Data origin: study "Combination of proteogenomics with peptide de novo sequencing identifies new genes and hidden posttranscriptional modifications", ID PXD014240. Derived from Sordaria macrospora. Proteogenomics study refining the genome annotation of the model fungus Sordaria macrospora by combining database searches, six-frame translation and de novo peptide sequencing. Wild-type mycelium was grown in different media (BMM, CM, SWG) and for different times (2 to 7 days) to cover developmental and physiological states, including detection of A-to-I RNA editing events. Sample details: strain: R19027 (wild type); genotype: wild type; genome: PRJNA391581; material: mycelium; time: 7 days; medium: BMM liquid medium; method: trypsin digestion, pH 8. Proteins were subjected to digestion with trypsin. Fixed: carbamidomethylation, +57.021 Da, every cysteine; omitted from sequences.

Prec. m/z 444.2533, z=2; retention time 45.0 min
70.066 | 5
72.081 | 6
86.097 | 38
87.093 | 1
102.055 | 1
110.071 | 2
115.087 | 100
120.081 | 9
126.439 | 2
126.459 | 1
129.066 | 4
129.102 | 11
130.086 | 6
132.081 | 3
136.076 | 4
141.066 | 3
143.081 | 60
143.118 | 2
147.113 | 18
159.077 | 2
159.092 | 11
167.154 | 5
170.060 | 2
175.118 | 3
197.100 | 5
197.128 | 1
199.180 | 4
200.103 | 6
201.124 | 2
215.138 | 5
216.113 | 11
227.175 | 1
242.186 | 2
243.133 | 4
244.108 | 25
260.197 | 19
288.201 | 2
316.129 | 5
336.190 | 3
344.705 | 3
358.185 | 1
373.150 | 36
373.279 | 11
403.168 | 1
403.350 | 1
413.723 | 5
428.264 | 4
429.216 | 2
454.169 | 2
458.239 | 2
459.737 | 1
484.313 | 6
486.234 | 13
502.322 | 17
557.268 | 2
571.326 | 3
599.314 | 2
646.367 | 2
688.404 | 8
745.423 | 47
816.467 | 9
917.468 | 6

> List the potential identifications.
AAGWEILK
ID confidence: almost certain

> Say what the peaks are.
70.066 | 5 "?"
72.081 | 6 "?"
86.097 | 38 "L/I immonium"
87.093 | 1 "?"
102.055 | 1 "E immonium"
110.071 | 2 "?"
115.087 | 100 "a2"
120.081 | 9 "?"
126.439 | 2 "?"
126.459 | 1 "?"
129.066 | 4 "internal-AG"
129.102 | 11 "y1-H2O"
130.086 | 6 "y1-NH3"
132.081 | 3 "?"
136.076 | 4 "?"
141.066 | 3 "?"
143.081 | 60 "b2"
143.118 | 2 "?"
147.113 | 18 "y1"
159.077 | 2 "?"
159.092 | 11 "W immonium"
167.154 | 5 "?"
170.060 | 2 "?"
175.118 | 3 "?"
197.100 | 5 "?"
197.128 | 1 "?"
199.180 | 4 "internal-IL-CO"
200.103 | 6 "b3"
201.124 | 2 "?"
215.138 | 5 "internal-EI-CO"
216.113 | 11 "internal-GW-CO"
227.175 | 1 "internal-IL"
242.186 | 2 "y2-H2O"
243.133 | 4 "internal-EI"
244.108 | 25 "internal-GW"
260.197 | 19 "y2"
288.201 | 2 "?"
316.129 | 5 "internal-WE"
336.190 | 3 "y5-NH3²⁺"
344.705 | 3 "y5²⁺"
358.185 | 1 "?"
373.150 | 36 "internal-GWE"
373.279 | 11 "y3"
403.168 | 1 "?"
403.350 | 1 "?"
413.723 | 5 "?"
428.264 | 4 "?"
429.216 | 2 "internal-WEI"
454.169 | 2 "?"
458.239 | 2 "?"
459.737 | 1 "?"
484.313 | 6 "y4-H2O"
486.234 | 13 "internal-GWEI"
502.322 | 17 "y4"
557.268 | 2 "?"
571.326 | 3 "?"
599.314 | 2 "?"
646.367 | 2 "?"
688.404 | 8 "y5"
745.423 | 47 "y6"
816.467 | 9 "y7"
917.468 | 6 "?"

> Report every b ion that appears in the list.
b2 and b3.

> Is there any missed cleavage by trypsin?
The peptide contains none.